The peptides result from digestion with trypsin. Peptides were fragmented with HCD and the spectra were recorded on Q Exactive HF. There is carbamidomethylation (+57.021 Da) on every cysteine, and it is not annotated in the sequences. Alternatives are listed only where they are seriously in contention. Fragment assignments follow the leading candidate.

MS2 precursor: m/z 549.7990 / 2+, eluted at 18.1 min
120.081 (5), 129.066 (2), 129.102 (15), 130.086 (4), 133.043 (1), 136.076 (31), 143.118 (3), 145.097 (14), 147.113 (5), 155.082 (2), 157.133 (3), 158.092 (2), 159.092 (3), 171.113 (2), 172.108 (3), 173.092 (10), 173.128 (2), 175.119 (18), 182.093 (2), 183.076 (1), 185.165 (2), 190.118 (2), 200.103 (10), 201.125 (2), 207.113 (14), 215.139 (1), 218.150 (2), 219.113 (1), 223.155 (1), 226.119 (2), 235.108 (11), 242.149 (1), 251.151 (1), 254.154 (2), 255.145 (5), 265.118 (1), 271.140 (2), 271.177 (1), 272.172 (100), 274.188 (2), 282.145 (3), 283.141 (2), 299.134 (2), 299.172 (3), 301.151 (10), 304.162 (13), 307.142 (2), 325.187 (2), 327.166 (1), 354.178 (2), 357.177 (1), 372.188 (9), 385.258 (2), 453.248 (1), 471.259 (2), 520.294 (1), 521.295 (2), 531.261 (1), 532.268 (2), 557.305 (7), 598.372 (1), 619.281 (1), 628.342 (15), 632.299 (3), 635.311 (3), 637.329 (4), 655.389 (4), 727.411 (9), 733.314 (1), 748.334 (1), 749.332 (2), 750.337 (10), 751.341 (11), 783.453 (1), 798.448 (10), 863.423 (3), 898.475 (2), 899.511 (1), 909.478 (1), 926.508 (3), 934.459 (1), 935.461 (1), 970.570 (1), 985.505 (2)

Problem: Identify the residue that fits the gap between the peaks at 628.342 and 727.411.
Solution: Delta = 99.069; match: valine (V) (residue mass 99.068).

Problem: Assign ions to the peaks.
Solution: 175.119 y1 +R, 272.172 y2 +P, 557.305 y5 +GID, 628.342 y6 +A, 727.411 y7 +V, 798.448 y8 +A, 926.508 y9 +Q, 173.092 b2 +TA, 301.151 b3 +Q, 372.188 b4 +A, 471.259 b5 +V, 158.092 y1-NH3, 255.145 y2-NH3, 909.478 y9-NH3, 155.082 b2-H2O, 283.141 b3-H2O, 354.178 b4-H2O, 453.248 b5-H2O, 145.097 a2, 129.066 internal-AG, 143.118 internal-AV-CO, 171.113 internal-AV, 172.108 internal-AQ-CO, 200.103 internal-AQ, 242.149 internal-AVA, 271.140 internal-AQA, 299.172 internal-QAV, 357.177 internal-AGID

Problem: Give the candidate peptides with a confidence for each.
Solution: TAQAVAGIDPR
Chance of being right: 99%